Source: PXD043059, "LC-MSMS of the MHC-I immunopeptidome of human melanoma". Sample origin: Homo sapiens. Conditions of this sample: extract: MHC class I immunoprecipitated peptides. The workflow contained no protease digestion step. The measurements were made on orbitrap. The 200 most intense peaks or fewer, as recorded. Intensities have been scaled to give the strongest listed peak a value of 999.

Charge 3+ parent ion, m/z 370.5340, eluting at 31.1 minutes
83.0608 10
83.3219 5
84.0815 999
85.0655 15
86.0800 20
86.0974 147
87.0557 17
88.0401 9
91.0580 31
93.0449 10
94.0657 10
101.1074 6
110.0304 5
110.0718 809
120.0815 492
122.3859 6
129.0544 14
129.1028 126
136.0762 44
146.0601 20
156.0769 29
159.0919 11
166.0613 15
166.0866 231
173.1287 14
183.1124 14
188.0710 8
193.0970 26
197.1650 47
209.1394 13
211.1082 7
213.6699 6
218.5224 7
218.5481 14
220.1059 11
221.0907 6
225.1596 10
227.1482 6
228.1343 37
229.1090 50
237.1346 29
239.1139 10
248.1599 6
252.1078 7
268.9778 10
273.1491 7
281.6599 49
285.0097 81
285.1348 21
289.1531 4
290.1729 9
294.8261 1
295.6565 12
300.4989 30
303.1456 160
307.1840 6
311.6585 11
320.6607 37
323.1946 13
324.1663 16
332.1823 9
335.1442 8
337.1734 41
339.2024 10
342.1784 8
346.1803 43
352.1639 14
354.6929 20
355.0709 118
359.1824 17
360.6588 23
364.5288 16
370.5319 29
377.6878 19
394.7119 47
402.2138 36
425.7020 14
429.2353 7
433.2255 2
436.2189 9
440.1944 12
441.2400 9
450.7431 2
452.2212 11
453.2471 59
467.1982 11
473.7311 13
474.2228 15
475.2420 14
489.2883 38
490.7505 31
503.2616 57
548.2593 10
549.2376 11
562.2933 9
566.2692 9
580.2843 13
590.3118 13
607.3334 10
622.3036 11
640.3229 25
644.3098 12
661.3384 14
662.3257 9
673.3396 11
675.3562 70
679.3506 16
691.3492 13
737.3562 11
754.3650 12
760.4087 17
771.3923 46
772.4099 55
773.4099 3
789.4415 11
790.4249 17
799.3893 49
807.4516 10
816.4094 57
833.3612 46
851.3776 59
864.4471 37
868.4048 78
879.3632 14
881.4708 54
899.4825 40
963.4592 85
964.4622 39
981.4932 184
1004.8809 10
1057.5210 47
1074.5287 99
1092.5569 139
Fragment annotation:
y1 166.0866
y2 303.1456
y3 402.2138
y4 503.2616
y5 640.3229
y5^2+ 320.6607
y6 754.3650
y6^2+ 377.6878
y7 868.4048
y8 981.4932
b5 607.3334
b6^2+ 354.6929
b7 807.4516
y2-18 285.1348
y5-18 622.3036
y5-18^2+ 311.6585
y7-17 851.3776
y7-18^2+ 425.7020
b2-17 225.1596
b3-17 339.2024
b4-17 453.2471
b5-17 590.3118
b5-17^2+ 295.6565
b6-17 691.3492
b6-17^2+ 346.1803
b7-18 789.4415
b7-17 790.4249
a1 101.1074
prec-18^3+ 364.5288
prec^3+ 370.5319
internal VH-28 209.1394
internal LN 228.1343
internal VH 237.1346
internal HT 239.1139
internal NH 252.1078
internal LNN 342.1784
internal NNHT 467.1982
internal HTVH 475.2420
imm. K-17 84.0815
imm. L/I 86.0974
imm. N 87.0557
imm. H 110.0718
imm. F 120.0815
Call: KLNNHTVHF 99%
PTMs: none; Formula: C50H76N16O13; Calculated monoisotopic mass: 1108.5778 Da; Precursor mass error: +2.2 ppm; Cleavages seen: 8 of 8; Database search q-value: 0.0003; Taxon: Homo sapiens; Measured neutral mass: 1108.580 Da